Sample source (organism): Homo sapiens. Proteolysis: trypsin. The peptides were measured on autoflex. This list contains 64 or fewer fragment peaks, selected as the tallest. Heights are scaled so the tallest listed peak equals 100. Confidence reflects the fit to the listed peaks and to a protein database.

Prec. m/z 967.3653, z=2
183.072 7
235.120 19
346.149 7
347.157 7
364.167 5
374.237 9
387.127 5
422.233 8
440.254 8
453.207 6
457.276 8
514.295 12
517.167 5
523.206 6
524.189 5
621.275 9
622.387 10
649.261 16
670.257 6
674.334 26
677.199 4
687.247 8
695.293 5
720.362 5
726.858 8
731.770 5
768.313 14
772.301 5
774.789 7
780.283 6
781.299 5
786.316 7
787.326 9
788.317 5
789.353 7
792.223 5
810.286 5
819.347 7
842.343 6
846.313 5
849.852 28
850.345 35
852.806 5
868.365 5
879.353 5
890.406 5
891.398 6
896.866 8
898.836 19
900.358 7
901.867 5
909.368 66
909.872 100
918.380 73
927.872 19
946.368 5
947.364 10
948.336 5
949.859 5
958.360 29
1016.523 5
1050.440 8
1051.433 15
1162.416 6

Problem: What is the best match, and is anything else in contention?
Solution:
* HPEC(+57.02)YVC(+57.02)TDC(+57.02)GT(+79.97)NLK (very strong, 99%)

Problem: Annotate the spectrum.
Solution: 918.380 precursor-H3PO4^2, 958.360 precursor-H2O^2, 849.852 y14-H3PO4^2, 674.334 y6-H3PO4, 235.120 b2, 898.836 y14^2, 649.261 int PEC(+57.02)YV, 768.313 b6-H2O, 514.295 y5-H3PO4, 374.237 y3, 687.247 b5, 457.276 y4-H3PO4, 1050.440 y9-H3PO4, 346.149 b3-H2O, 789.353 y7-H3PO4, 786.316 b6, 1162.416 b9, 890.406 y8-H3PO4, 524.189 b4, 731.770 b12-H3PO4^2, 946.368 b7, 772.301 y6, 364.167 b3

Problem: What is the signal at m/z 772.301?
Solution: The signal at m/z 772.301 corresponds to y6, namely the last 6 residues (CGTNLK), charge 1+.